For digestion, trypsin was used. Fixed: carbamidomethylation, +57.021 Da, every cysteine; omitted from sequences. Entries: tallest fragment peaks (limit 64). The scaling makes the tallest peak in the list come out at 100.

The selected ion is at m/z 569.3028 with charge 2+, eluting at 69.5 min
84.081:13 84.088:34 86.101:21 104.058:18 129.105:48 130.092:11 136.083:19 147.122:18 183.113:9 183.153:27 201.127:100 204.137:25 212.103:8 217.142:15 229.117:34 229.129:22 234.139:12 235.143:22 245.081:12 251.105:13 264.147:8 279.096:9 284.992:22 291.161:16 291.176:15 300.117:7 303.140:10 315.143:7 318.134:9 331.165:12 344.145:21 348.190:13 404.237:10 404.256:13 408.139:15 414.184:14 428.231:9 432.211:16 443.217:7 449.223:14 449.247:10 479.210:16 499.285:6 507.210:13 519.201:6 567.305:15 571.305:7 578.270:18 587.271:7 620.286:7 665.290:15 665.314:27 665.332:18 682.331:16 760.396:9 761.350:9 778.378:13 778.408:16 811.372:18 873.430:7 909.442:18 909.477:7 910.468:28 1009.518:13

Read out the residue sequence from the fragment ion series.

The precursor is at m/z 569.3028, its charge is 2+, and its neutral mass is 1136.591 Da.

Starting from water plus a proton (19.018), the y series reads from the C-terminus:
y2 204.137: +185.119 = a gap that may be G + K (this step gives no order)
y3 291.161: +87.024 = S
y4 404.256: +113.095 = L/I
y5 567.305: +163.049 = Y
y6 682.331: +115.026 = D
y7 811.372: +129.041 = E
y9 1009.518: +198.146 = a gap consistent with V + V
End of the y ladder to MH+: 128.08 = K

Result: K[gap 198.146]EDYLS[gap 185.119], incomplete where a mass is shown. I and L are not distinguished.

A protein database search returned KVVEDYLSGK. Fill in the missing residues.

VV accounts for the 198.146 gap (calc. 198.137).
GK accounts for the 185.119 gap (calc. 185.116).
The peptide's calculated mass is 1136.608 Da.

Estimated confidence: confident
Annotated peaks: 84.081: Imm-K-NH3, 204.137: y_2, 291.161: y_3, 404.256: y_4, 567.305: y_5, 571.305: b_5, 665.314: y_6-NH3, 682.331: y_6, 811.372: y_7, 910.468: y_8, 1009.518: y_9